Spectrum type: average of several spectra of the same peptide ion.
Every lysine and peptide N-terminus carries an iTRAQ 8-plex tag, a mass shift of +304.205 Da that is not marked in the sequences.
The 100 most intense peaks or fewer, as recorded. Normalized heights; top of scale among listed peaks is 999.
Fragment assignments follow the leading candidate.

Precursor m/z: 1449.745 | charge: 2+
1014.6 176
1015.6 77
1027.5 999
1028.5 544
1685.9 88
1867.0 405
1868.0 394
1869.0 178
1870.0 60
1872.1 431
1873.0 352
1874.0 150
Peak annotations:
1027.5 y9+
1867.0 y17+
1685.9 b13+
1872.1 b15+ +AD
1014.6 b7-H2O+
1015.6 b7-H2O+ isotope
1028.5 y9+ isotope
1868.0 y17+ isotope
1873.0 b15+ isotope
Likeliest peptide: SESPIITPNELAEADGFVFGFPTR
Conf.: possible

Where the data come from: Species: Arabidopsis thaliana. Fragmentation type: CID. Expect fragment mass errors of up to 0.5 m/z.